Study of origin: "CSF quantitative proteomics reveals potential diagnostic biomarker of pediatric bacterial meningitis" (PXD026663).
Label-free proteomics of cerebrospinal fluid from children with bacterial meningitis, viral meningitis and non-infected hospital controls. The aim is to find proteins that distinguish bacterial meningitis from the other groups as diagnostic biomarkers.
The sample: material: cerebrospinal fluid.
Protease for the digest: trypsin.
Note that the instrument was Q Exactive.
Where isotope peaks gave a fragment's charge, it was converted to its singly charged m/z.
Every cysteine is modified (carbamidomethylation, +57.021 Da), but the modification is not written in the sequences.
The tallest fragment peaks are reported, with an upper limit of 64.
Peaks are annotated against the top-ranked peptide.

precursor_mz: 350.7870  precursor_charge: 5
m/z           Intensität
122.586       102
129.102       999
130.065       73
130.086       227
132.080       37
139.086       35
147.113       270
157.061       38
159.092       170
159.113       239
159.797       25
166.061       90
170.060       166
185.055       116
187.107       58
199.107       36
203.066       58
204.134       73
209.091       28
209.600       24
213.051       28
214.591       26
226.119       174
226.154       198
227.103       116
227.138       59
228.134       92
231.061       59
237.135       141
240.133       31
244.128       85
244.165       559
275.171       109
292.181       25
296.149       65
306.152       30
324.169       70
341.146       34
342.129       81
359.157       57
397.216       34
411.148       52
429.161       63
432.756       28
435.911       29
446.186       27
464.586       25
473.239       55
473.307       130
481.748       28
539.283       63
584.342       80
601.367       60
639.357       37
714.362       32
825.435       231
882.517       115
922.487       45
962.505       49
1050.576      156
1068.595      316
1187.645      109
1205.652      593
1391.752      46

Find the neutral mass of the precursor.
The expression (m/z − 1.00728) × 5 evaluates to 1748.899 Da.

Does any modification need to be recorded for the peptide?
Yes. The peptide carries the following: deamidation on N3.

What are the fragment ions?
mz,ion
147.113,y1 +K
244.165,y2 +P
122.586,y2++
882.517,y7
1068.595,y8 +W
1205.652,y9 +H
1391.752,y11 +SV
464.586,y11+++
244.128,b2 +KD
359.157,b3 +N[Deamidated]
446.186,b4 +S
129.102,y1-H2O
130.086,y1-NH3
226.154,y2-H2O
227.138,y2-NH3
432.756,y7-H2O++
1050.576,y8-H2O
1187.645,y9-H2O
226.119,b2-H2O
227.103,b2-NH3
341.146,b3-H2O
342.129,b3-NH3
429.161,b4-NH3
214.591,b4-H2O++
159.113,int(SV-CO)
185.055,int(N[Deamidated]S-H2O)
187.107,int(SV)
203.066,int(N[Deamidated]S)
231.061,int(DN[Deamidated])
237.135,int(VH)
324.169,int(SVH)
159.092,immonium W

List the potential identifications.
KDN[Deamidated]SVHWERPQKPK
ID confidence: 99%
Other candidates: none found

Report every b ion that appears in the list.
b2, b3 and b4.